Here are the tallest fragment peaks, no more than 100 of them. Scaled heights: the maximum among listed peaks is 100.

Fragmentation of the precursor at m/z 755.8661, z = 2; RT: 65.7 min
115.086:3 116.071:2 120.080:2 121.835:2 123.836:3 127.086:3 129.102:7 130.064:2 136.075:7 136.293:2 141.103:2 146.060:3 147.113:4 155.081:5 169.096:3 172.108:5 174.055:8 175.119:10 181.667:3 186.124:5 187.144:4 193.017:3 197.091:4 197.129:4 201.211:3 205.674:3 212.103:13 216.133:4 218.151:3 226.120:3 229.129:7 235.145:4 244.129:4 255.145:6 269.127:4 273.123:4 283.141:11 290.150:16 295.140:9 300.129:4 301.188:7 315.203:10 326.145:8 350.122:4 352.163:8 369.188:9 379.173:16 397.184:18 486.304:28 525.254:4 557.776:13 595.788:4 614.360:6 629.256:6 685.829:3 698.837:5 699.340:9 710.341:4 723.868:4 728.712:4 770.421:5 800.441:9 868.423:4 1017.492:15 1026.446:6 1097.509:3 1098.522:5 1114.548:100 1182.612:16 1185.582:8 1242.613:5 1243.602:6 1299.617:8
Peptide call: GGPGGAPGC[+57.0215]WQPITR, probability 0.99
Mass error: +2.0 ppm
Cleavages seen: 10 of 14
From protein: Mce-family protein Mce1A (mce1A, Q79FZ9)
Measured neutral mass: 1509.718 Da
Ions assigned: 1114.548 = y9; 486.304 = y4; 397.184 = b6; 379.173 = b6-H2O; 1017.492 = y8; 212.103 = b3; 557.776 = y9^2; 283.141 = internal-PGGA; 175.119 = y1; 800.441 = y6; 369.188 = a6; 1185.582 = y10; 1299.617 = y12; 326.145 = b5; 614.360 = y5; 698.837 = y13^2; 155.081 = internal-GP; 1242.613 = y11; 1098.522 = y9-NH3 M+1; 269.127 = b4; 1097.509 = y9-NH3; 226.120 = internal-QP; 169.096 = internal-AP; 127.086 = internal-GP-CO; 141.103 = internal-AP-CO

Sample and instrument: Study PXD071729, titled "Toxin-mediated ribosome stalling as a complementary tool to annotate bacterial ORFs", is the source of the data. Organism of origin: Mycobacterium tuberculosis H37Rv. The sample was digested using trypsin. The data come from Orbitrap Eclipse.